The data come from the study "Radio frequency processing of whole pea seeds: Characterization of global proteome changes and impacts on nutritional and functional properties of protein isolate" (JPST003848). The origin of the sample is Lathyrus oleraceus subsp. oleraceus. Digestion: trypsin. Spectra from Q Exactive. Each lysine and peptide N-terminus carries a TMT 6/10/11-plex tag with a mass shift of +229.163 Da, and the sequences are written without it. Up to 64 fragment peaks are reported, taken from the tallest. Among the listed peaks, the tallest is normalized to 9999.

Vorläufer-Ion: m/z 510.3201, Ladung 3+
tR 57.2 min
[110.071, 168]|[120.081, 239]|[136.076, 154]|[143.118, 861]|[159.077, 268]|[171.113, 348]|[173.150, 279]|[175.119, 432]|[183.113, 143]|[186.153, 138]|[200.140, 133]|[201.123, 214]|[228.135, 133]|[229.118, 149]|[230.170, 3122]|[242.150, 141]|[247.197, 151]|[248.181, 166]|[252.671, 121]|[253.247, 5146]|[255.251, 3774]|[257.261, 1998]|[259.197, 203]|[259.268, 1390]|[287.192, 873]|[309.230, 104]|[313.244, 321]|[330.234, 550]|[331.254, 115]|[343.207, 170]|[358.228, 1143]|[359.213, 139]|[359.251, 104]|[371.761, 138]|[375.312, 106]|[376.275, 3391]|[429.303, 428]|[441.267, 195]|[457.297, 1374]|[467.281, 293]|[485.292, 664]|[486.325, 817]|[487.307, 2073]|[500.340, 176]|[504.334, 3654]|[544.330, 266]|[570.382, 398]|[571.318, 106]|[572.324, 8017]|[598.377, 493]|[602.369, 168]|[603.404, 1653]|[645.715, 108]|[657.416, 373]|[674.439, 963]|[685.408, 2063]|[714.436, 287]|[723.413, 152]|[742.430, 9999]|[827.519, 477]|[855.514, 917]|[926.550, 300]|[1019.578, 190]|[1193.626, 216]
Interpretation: GAVDLGIAVQK
ID confidence: 0.99
Close rivals: none in contention
PTMs: only the fixed ones; Bond coverage: 10 of 10; Source protein: formate--tetrahydrofolate ligase (KIW84_066450, A0A9D4WI23); Location: 554-564; Precursor neutral mass: 1527.938 Da; Residues the ladder does not order: none
Ion assignments: 376.275 y(1) +K, 504.334 y(2) +Q, 252.671 y(2)²⁺, 603.404 y(3) +V, 674.439 y(4) +A, 287.192 b(1) +G, 358.228 b(2) +A, 457.297 b(3) +V, 572.324 b(4) +D, 685.408 b(5) +L, 742.430 b(6) +G, 855.514 b(7) +I, 926.550 b(8) +A, 359.251 y(1)-NH3, 486.325 y(2)-H2O, 487.307 y(2)-NH3, 657.416 y(4)-NH3, 827.519 y(6)-NH3, 259.197 a(1), 330.234 a(2), 429.303 a(3), 544.330 a(4), 714.436 a(6), 143.118 internal-AV-CO, 171.113 internal-AV, 200.140 internal-VQ-CO, 201.123 internal-DL-CO, 228.135 internal-VQ, 229.118 internal-DL, 242.150 internal-GIA, 230.170 cleaved tag